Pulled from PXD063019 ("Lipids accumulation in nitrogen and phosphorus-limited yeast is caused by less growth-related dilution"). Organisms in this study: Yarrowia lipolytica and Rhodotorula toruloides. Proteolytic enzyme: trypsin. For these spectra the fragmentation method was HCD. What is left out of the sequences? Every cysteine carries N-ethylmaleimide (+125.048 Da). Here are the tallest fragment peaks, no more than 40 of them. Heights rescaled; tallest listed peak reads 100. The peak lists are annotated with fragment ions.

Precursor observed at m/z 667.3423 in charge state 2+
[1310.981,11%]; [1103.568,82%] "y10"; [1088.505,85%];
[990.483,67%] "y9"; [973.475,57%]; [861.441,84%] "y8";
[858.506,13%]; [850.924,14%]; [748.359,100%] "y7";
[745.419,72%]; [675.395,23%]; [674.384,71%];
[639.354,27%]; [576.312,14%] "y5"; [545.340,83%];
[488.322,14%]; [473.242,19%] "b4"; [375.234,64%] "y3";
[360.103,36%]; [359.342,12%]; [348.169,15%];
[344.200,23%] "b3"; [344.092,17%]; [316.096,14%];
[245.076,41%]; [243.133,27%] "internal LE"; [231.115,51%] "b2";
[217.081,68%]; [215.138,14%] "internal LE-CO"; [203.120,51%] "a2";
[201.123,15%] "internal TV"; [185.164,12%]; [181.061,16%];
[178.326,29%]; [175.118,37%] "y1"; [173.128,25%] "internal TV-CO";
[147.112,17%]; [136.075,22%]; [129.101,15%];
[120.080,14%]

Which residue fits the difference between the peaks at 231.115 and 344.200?
gap=113.085; residue=leucine or isoleucine (L/I); residue mass=113.084

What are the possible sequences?
MVLELGDNSTVR
P(correct): 99%

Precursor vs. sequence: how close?
Error in ppm: -0.5 (calculated m/z 667.3427).